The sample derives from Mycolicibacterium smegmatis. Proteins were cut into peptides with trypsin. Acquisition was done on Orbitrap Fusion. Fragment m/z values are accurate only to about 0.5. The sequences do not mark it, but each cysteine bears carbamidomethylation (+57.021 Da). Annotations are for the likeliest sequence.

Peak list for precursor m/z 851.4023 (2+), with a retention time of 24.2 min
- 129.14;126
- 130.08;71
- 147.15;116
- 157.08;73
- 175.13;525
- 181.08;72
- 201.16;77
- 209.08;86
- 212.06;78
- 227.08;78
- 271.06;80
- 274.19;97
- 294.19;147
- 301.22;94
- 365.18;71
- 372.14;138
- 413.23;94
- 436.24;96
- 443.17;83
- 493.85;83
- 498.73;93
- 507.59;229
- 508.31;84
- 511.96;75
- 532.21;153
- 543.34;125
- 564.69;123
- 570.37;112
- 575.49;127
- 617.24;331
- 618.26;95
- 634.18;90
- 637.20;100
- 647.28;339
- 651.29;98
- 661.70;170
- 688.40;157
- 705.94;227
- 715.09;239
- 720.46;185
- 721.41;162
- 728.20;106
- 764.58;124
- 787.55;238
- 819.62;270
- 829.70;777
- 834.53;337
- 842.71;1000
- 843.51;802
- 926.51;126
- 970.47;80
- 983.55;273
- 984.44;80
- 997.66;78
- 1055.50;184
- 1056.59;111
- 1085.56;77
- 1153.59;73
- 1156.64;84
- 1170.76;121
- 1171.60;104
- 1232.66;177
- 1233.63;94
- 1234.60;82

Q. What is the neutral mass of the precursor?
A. Evaluating 2 × (m/z − 1.00728) gives 1700.790 Da.

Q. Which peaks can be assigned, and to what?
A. 157.08 y1-H2O | 175.13 y1 | 227.08 b2-H2O | 274.19 y2 | 413.23 y8^2+ | 532.21 b4 | 543.34 b9^2+ | 617.24 y6 | 618.26 y6 13C | 647.28 b5 | 688.40 y7 | 764.58 b14^2+ | 842.71 parent-H2O^2+ | 926.51 y9 | 1055.50 y10 | 1056.59 y10 13C | 1085.56 b9 | 1153.59 y11-NH3 | 1156.64 b10

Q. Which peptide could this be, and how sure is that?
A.
1. (+42.01)-TTMRDETHAAGSQVR	near certain, 99%

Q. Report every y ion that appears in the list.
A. y1, y2, y6, y7, y8, y9 and y10.

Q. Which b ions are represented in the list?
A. b4, b5, b9, b10 and b14.

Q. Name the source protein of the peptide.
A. 3-oxoadipate enol-lactone hydrolase/4-carboxymuconolactone decarboxylase (MSMEI_2542, I7FBV6), residues 2 to 16.

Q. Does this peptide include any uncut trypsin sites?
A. 1 altogether: after R4.